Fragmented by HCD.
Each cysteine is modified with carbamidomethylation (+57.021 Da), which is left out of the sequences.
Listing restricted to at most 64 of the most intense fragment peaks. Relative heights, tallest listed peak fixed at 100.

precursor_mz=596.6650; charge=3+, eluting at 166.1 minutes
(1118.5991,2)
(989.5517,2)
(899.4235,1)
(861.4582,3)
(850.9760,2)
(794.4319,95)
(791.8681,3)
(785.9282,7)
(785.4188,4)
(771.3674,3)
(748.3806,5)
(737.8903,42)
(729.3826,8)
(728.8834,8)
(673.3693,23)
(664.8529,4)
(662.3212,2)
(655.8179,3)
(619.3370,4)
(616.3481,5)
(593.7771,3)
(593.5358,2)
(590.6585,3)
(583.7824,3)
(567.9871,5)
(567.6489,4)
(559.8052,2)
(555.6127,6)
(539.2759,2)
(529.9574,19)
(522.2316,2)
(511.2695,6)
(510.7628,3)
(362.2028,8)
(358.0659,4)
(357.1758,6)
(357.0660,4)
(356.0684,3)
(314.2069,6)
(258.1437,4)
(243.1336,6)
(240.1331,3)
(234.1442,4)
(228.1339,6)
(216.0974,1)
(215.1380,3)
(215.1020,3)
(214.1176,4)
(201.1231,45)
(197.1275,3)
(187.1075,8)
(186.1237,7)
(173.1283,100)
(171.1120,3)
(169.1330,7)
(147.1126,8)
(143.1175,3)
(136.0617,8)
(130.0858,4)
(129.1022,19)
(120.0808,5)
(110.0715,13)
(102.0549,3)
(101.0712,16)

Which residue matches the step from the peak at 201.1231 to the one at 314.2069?
The match is leucine or isoleucine (L/I): gap 113.0838, residue mass 113.0841.

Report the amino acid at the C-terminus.
Lysine, K.

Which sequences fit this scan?
SLLENLEKIEKEQSK
Confidence: 0.99
Runners-up: none

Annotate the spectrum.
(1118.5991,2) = y9
(989.5517,2) = y8
(899.4235,1) = ?
(861.4582,3) = y7
(850.9760,2) = y14^2
(794.4319,95) = y13^2
(791.8681,3) = ?
(785.9282,7) = ?
(785.4188,4) = y13-18^2
(771.3674,3) = ?
(748.3806,5) = y6
(737.8903,42) = y12^2
(729.3826,8) = y12-17^2
(728.8834,8) = y12-18^2
(673.3693,23) = y11^2
(664.8529,4) = y11-17^2
(662.3212,2) = ?
(655.8179,3) = ?
(619.3370,4) = y5
(616.3481,5) = y10^2
(593.7771,3) = ?
(593.5358,2) = ?
(590.6585,3) = parent-18^3
(583.7824,3) = ?
(567.9871,5) = y14^3 iso1
(567.6489,4) = y14^3
(559.8052,2) = y9^2
(555.6127,6) = ?
(539.2759,2) = b5-18
(529.9574,19) = y13^3
(522.2316,2) = ?
(511.2695,6) = ?
(510.7628,3) = ?
(362.2028,8) = y3
(358.0659,4) = ?
(357.1758,6) = int. LEN
(357.0660,4) = ?
(356.0684,3) = ?
(314.2069,6) = b3
(258.1437,4) = int. EK
(243.1336,6) = int. LE
(240.1331,3) = int. EK-18
(234.1442,4) = y2
(228.1339,6) = int. NL
(216.0974,1) = int. QS
(215.1380,3) = int. LE-28
(215.1020,3) = ?
(214.1176,4) = ?
(201.1231,45) = b2
(197.1275,3) = ?
(187.1075,8) = ?
(186.1237,7) = ?
(173.1283,100) = a2
(171.1120,3) = ?
(169.1330,7) = ?
(147.1126,8) = y1
(143.1175,3) = ?
(136.0617,8) = ?
(130.0858,4) = y1-17
(129.1022,19) = y1-18
(120.0808,5) = ?
(110.0715,13) = ?
(102.0549,3) = Imm-E
(101.0712,16) = Imm-Q